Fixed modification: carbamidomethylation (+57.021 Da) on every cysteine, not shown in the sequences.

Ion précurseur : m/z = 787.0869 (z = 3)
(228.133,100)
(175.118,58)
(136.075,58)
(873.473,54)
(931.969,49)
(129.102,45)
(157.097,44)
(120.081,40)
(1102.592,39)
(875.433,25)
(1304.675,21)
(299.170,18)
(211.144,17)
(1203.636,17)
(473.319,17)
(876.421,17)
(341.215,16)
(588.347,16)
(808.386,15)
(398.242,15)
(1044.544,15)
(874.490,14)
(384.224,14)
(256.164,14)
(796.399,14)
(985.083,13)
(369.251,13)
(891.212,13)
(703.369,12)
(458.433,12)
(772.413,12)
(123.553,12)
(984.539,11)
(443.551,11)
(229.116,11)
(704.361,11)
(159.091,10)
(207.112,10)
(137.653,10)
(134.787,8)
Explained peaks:
y_1 175.118
y_4 473.319
y_5 588.347
y_6 703.369
y_8 873.473
y_10 1102.592
y_11 1203.636
y_12 1304.675
y_15++ 796.399
y_17++ 875.433
y_18++ 931.969
b_2 157.097
b_3 256.164
b_4 384.224
a_2 129.102
VQ internal 228.133
LD internal 229.116
QGL internal 299.170
VQL internal 341.215
Interpretation: GVVQLLGTSAETTTQGLDDLGKR
Posterior probability: 99%
Modifications: none | Molecular formula: C99H171N29O37 | Calculated mass: 2358.2391 Da | Precursor mass error: -0.1 ppm | Explained intensity: 63% | Bonds covered: 14 of 22 | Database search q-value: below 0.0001 | Protein match: Fructose-bisphosphate aldolase (TRIADDRAFT_38271, B3S803) | Residues whose order the peaks leave open: G1-V2, G7-T8, S9-E11, T14-Q15, G16-L17, L20-K22

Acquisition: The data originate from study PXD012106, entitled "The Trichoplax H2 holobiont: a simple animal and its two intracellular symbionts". Origin (species): Trichoplax sp. H2. Conditions of this sample: material: whole animals. The proteins were cleaved with trypsin. Mass spectrometer: Q Exactive. Fragmentation method: HCD.